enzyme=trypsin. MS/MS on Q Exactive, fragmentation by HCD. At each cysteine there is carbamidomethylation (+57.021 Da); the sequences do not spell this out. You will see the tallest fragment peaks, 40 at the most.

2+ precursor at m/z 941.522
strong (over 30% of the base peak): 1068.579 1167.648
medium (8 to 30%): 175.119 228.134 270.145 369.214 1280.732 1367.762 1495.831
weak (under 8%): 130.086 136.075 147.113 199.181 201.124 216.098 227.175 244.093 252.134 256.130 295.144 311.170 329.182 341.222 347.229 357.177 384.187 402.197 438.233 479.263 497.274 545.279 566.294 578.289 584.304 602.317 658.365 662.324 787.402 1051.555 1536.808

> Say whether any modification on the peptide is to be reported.
No.

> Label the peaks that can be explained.
175.12 is y1, 201.12 is b2, 216.10 is int(QS), 228.13 is int(VQ), 270.15 is b3-18, 311.17 is int(QSI-18), 329.18 is int(QSI), 369.21 is b4-18, 402.20 is int(SSVQ), 497.27 is b5-18, 545.28 is y5, 584.30 is b6-18, 602.32 is b6, 658.37 is y6, 787.40 is y7, 1051.56 is y10-17, 1068.58 is y10, 1167.65 is y11, 1280.73 is y12, 1367.76 is y13, 1495.83 is y14

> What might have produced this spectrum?
ISSVQSIVPALEIANANR
Chance of being right: 99%
Close rivals: none in contention

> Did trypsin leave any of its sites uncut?
None present.

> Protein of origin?
60 kDa heat shock protein, mitochondrial (HSPD1, H0ZJV4), residues 251 to 268.